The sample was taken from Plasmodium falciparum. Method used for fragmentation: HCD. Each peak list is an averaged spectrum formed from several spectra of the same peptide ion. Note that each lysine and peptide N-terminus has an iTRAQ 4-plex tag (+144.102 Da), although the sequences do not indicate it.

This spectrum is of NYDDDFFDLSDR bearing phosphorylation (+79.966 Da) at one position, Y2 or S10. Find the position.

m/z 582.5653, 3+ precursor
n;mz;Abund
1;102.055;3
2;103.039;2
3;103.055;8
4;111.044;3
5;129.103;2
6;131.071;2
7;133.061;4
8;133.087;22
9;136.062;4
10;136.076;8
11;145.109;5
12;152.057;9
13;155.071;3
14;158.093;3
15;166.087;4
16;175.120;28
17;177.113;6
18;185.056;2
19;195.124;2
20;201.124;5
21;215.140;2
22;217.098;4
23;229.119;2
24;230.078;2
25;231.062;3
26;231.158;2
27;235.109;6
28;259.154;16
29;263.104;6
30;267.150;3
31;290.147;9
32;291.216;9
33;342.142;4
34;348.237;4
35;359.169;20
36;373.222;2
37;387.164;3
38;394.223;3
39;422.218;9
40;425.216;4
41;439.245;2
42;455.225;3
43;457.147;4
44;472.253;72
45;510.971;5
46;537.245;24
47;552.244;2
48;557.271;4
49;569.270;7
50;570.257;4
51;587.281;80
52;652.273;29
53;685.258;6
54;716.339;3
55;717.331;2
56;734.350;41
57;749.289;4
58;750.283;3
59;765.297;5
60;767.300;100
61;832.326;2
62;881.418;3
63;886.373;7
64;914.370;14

The fragment evidence, b3+ at 537.245, b4+ at 652.273 and b5+ at 767.300, agrees with S10 but not with Y2. Position of the modification: S10. Written out: NYDDDFFDLS(+79.97)DR.

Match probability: 0.99
Fragment assignments: {"Imm-Y": 136.076, "tag ion": 145.109, "y1-NH3+": 158.093, "y1+": 175.120, "internal DL-CO": 201.124, "internal DL": 229.119, "internal DD": 231.062, "a1+": 231.158, "internal DF-CO": 235.109, "b1+": 259.154, "internal DF": 263.104, "y2+": 290.147, "y3-H3PO4+": 359.169, "a2+": 394.223, "b2+": 422.218, "y3+": 457.147, "y4-H3PO4+": 472.253, "b3+": 537.245, "y5-H3PO4+": 587.281, "b4+": 652.273, "y5+": 685.258, "y6-H3PO4+": 734.350, "b5-H2O+": 749.289, "b5-H2O+ M+1": 750.283, "b5+": 767.300, "y6+": 832.326, "y7-H3PO4+": 881.418, "a6+": 886.373, "b6+": 914.370}